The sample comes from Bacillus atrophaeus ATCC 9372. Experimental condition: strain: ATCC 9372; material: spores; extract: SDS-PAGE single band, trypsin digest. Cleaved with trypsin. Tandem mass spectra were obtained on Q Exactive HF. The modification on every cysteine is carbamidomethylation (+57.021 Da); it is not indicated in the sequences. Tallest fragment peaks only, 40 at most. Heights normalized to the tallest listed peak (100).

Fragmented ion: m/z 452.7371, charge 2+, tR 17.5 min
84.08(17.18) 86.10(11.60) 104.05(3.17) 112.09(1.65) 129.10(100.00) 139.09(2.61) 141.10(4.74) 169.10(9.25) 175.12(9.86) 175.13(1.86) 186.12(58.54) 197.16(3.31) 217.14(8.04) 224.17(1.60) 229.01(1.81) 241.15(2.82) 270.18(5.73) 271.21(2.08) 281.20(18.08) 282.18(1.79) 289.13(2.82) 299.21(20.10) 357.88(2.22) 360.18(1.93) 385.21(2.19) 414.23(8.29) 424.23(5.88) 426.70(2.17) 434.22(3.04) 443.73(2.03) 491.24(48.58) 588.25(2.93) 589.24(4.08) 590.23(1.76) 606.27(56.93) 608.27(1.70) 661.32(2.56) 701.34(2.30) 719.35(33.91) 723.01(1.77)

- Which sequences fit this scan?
  GKLN(deam)GGAMR - confident

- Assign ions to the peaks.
  84.08 imm(K-NH3), 86.10 imm(L/I), 104.05 imm(M), 112.09 imm(R-NH3), 169.10 b2-NH3, 175.12 y1, 186.12 b2, 271.21 a3, 281.20 b3-H2O, 282.18 b3-NH3, 289.13 y2-NH3, 299.21 b3, 360.18 y7²⁺, 414.23 b4, 424.23 y8²⁺, 434.22 y4, 443.73 p-H2O²⁺, 491.24 y5, 589.24 y6-NH3, 606.27 y6, 719.35 y7

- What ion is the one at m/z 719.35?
  The peak at m/z 719.35 comes from y7, that is, the last 7 residues (LNGGAMR), charge 1+.

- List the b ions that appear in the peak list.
  b2, b3 and b4.

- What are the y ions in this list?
  y1, y4, y5, y6, y7 and y8.